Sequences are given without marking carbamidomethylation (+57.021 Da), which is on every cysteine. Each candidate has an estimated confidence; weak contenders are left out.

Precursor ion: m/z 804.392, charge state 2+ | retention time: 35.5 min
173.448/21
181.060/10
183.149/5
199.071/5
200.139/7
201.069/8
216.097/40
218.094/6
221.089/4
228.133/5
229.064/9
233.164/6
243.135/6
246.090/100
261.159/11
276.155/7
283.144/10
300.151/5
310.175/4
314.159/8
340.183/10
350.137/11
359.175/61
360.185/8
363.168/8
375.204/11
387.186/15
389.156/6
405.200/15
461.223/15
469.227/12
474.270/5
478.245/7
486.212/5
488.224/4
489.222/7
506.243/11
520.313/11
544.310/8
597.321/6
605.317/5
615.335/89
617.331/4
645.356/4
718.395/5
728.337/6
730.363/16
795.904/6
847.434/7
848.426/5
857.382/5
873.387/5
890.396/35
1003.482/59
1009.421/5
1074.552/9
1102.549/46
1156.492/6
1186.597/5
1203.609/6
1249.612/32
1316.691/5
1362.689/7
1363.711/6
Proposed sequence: MNLFVLCDPIEEK
Estimated confidence: 99%
Mods: only the fixed ones
Molecular formula: C71H114N16O22S2
Share of listed intensity explained: 68%
Bonds covered: 9 of 12
Source protein: Oxidoreductase, NAD-binding domain protein (wlbA, D5RFG6)
Protein positions: 27-39
Species: Fusobacterium nucleatum
Measured neutral mass: 1606.769 Da
Residues whose order the peaks leave open: M1-N2, P9-I10, E12-K13
Assigned peaks: int. NL-28 200.139, a2 218.094, int. NL 228.133, b2-17 229.064, int. LF-28 233.164, int. IE 243.135, b2 246.090, int. LF 261.159, y2 276.155, b3 359.175, int. NLF 375.204, y3-18 387.186, y3 405.200, int. PIEE 469.227, int. NLFV 474.270, b4-18 488.224, b4-17 489.222, b4 506.243, y5-18 597.321, b5 605.317, y5 615.335, b6 718.395, y6 730.363, y7 890.396, y8 1003.482, y9 1102.549, b10 1203.609, y10 1249.612, y11 1362.689

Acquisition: Sample from Fusobacterium nucleatum subsp. nucleatum ATCC 23726. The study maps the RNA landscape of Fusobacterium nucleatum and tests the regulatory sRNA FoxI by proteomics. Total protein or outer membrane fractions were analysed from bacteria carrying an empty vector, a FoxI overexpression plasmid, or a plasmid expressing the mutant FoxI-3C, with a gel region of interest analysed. Sample conditions: strain: ATCC 23726. The proteins underwent trypsin digestion. The measurements used Orbitrap Fusion as the mass spectrometer and HCD for fragmentation.